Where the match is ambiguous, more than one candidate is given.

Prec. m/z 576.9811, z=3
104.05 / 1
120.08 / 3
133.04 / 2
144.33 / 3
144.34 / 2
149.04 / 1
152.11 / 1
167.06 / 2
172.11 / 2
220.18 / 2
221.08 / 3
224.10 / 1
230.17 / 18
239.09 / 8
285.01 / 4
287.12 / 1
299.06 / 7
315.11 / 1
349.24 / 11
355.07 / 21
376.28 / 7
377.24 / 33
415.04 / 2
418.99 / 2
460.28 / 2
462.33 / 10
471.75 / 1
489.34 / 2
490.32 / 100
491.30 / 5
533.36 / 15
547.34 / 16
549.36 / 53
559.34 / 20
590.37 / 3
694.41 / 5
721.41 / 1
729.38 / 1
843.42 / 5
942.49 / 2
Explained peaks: [(376.28, "y1"), (491.30, "y2"), (590.37, "y3"), (721.41, "y4"), (547.34, "b3"), (694.41, "b4"), (104.05, "immonium M"), (120.08, "immonium F"), (133.04, "immonium C(cam)"), (230.17, "intact tag")]
Possible sequences:
1. [TMT6plex]-VAFFPGC[Carbamidomethyl]MVDK[TMT6plex], probability 0.90
Chemical formula: C74[13C]8H127N15[15N]2O19S2; Calculated mass: 1727.9145 Da; Explained intensity: 16%; Backbone bonds with an ion: 6 of 10; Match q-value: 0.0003; Source protein: Glycolate oxidase iron-sulfur subunit (DQK91_10495, A0A6P1ZFR7); Location: 188-198; Precursor neutral mass: 1727.921 Da

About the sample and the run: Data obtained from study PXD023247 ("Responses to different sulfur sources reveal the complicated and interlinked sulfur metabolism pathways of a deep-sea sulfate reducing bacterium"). Organism(s): Oceanidesulfovibrio marinus. A sulfate-reducing bacterium isolated from deep-sea cold seep sediment was grown in sulfate-reducing medium with different added sulfur sources (sulfate, thiosulfate, sulfite, sulfide) or incubated in situ at a cold seep versus the laboratory, and its proteome was compared by TMT-labelled quantitative proteomics. The runs are high-pH reverse-phase fractions of a pooled TMT-labelled peptide mixture. Sample details: run type: fraction series; strain: CS1; material: cells. enzyme=trypsin. Instrument: Q Exactive Plus (fragmentation by HCD).